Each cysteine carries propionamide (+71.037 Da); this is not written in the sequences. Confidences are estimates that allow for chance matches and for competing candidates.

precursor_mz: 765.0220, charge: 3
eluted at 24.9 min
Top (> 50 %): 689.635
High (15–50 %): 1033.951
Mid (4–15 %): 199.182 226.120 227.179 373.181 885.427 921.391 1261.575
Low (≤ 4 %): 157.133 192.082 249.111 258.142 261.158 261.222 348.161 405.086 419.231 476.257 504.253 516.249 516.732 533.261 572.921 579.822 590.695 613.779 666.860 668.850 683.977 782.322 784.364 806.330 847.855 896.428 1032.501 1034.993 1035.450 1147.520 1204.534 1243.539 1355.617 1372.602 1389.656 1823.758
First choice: IIPQFMCQGGDFTNHNGTGGK
Probability correct: 99%
Other candidates: n/a
PTMs: only the fixed ones
Precursor mass error: +1.1 ppm
Share of listed intensity explained: 76%
Bond coverage: 13 of 20
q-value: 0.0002
Precursor neutral mass: 2292.044 Da
What each peak is:
a(2)	199.182
b(2)	227.179
y(3)	261.158
y(5)	419.231
y(6)-NH3	516.249
y(6)	533.261
y(19)³⁺	689.635
y(15)²⁺	782.322
y(8)	784.364
int. PQFMCQ	806.330
y(16)²⁺	847.855
y(9)	885.427
y(17)²⁺	921.391
b(8)	1032.501
y(19)²⁺	1033.951
y(11)	1147.520
y(12)	1204.534
b(11)-H2O	1243.539
b(11)	1261.575
y(14)-NH3	1372.602
y(17)-H2O	1823.758

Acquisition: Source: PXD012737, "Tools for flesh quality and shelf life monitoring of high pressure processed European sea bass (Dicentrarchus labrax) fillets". Material from Dicentrarchus labrax was analysed. Cleaved with trypsin. Instrument used: TripleTOF 5600.